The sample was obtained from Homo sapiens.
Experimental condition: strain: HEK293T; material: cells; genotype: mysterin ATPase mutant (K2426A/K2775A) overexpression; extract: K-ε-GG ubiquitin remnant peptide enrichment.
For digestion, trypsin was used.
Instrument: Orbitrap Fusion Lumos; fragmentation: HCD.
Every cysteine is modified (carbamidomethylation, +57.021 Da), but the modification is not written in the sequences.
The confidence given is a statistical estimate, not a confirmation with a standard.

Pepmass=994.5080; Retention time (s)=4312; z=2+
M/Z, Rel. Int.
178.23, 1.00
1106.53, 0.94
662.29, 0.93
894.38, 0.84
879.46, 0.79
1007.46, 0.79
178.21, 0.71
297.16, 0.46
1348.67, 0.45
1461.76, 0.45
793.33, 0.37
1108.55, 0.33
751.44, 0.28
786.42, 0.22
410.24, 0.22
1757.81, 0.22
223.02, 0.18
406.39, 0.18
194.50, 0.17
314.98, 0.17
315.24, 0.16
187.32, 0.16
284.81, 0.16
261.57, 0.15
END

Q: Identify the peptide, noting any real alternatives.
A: VMPAQLK(+114.04)VLTMPETCR
Estimated probability: 99%
Alternative assignments: nothing close

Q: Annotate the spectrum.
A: {"internal PAQ": 297.16, "internal PAQL": 410.24, "y5": 662.29, "internal PAQLK(+114.04)V": 751.44, "y6": 793.33, "y14++": 879.46, "y7": 894.38, "y8": 1007.46, "y9": 1106.53, "y10": 1348.67, "y11": 1461.76}

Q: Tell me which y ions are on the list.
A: y5, y6, y7, y8, y9, y10, y11 and y14.